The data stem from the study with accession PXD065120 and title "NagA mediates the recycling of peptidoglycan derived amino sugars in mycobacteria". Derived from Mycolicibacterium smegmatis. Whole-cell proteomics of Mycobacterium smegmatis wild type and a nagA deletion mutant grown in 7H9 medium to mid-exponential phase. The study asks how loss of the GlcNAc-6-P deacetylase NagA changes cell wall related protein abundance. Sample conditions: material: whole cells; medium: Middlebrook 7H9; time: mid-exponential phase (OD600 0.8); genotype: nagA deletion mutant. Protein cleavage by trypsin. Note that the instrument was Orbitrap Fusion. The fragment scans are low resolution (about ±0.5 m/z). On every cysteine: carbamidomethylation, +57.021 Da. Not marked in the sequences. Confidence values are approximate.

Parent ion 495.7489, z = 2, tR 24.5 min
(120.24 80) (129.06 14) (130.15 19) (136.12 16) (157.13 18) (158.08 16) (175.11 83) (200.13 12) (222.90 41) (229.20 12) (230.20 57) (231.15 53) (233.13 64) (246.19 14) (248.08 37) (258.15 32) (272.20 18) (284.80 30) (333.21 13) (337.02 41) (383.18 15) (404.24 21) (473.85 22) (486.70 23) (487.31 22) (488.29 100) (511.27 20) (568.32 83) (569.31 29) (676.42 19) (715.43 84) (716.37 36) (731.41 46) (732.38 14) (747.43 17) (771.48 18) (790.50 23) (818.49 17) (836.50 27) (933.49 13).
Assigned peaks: 175.11 = y1 +R | 246.19 = y2 +A | 383.18 = y3 +H | 511.27 = y5 +GA | 568.32 = y6 +G | 284.80 = y6(2+) | 715.43 = y7 +F | 157.13 = y1-H2O | 229.20 = y2-NH3 | 258.15 = b2-H2O | 248.08 = a2 | 486.70 = prec-H2O(2+) | 120.24 = Imm-F | 569.31 = y6 iso1 | 716.37 = y7 iso1
Plausible peptides:
1) QFFGGAHAR (0.99)
Molecular formula: C45H63N15O11
Precursor error: +0.1 ppm
Explained intensity: 45%
Cleavages seen: 6 of 8
Observed mass: 989.483 Da